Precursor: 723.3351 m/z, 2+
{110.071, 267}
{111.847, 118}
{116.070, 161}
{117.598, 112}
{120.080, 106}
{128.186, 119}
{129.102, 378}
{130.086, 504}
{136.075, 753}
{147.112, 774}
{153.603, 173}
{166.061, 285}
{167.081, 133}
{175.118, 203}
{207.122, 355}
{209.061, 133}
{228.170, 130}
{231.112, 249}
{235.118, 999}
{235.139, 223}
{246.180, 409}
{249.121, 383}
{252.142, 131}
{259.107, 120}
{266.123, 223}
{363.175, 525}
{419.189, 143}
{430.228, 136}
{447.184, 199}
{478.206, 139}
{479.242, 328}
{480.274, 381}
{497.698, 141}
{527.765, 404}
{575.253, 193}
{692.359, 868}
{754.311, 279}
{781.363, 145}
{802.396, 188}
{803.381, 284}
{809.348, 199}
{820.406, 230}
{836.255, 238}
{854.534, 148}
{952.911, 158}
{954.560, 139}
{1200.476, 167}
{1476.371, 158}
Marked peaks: 147.112 is y1, 246.180 is y2, 480.274 is y4, 692.359 is y6, 820.406 is y7, 479.242 is y8++, 527.765 is y9++, 754.311 is b6, 1200.476 is b10, 129.102 is y1-H2O, 130.086 is y1-NH3, 228.170 is y2-H2O, 802.396 is y7-H2O, 803.381 is y7-NH3, 259.107 is b2-H2O, 249.121 is a2, 207.122 is internal PH-CO, 235.118 is internal PH, 266.123 is internal HQ, 363.175 is internal PHQ, 447.184 is internal PDAY, 575.253 is internal PHQPD, 110.071 is immonium H, 120.080 is immonium F, 136.075 is immonium Y
Proposed sequence: EFDPHQPDAYVK, 0.99
Backbone bonds with an ion: 7 of 11 | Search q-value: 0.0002 | Species: Nitrospira moscoviensis | Order not fixed by the main ion series: E1-D3, P7-D8, A9-Y10

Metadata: In terms of species, the sample is from Nitrospira moscoviensis. Recorded for this sample: run type: fraction series; strain: M-1; genome: NZ_CP011801.1; material: cells; medium: NOB mineral salts medium with nitrite; setting: membrane bioreactor, steady state; extract: soluble protein fraction, high pH reversed-phase fractionated; fraction: high pH fraction 2. Digestion of the proteins employed trypsin. The mass spectrometer used for acquisition was Q Exactive.